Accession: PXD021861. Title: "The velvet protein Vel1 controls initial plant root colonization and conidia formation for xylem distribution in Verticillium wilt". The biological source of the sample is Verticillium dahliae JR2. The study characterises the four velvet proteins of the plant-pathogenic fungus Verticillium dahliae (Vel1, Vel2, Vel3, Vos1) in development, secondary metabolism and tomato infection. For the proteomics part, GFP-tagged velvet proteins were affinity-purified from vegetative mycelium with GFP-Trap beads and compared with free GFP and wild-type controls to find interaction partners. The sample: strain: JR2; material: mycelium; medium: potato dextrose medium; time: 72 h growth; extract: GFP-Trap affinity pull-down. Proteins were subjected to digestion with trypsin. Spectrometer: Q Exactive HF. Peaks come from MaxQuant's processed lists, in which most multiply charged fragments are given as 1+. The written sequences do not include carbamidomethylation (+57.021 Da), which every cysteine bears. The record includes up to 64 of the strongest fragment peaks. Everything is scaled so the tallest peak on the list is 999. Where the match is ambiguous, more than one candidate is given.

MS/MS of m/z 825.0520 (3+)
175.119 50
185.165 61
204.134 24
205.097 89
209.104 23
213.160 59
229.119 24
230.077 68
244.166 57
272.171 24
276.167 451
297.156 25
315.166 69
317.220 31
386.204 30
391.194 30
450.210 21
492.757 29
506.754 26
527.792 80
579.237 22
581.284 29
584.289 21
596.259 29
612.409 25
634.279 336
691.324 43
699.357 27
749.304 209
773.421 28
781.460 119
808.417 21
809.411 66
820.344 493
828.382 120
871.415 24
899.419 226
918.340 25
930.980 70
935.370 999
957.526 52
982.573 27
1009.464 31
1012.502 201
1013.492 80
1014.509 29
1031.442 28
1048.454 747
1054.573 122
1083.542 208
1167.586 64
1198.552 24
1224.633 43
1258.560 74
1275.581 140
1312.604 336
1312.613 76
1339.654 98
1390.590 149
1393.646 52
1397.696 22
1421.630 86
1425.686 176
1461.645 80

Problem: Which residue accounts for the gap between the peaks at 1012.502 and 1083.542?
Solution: With a residue mass of 71.037, alanine (A) matches the gap of 71.040.

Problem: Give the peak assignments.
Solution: 175.119 (y1) | 276.167 (y2) | 391.194 (y3) | 634.279 (y5) | 749.304 (y6) | 820.344 (y7) | 935.370 (y8) | 1048.454 (y9) | 1275.581 (y12) | 1461.645 (y14) | 205.097 (b2) | 691.324 (b6) | 828.382 (b7) | 899.419 (b8) | 450.210 (b8^2) | 1012.502 (b9) | 506.754 (b9^2) | 1083.542 (b10) | 1312.613 (b13) | 1425.686 (b14) | 918.340 (y8-NH3) | 1258.560 (y12-NH3) | 1397.696 (a14) | 209.104 (int HA) | 229.119 (int ID) | 230.077 (int DN)

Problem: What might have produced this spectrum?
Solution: FGVQCVHAIAN(deam)GGIIDADNEDTR (confidence 99%)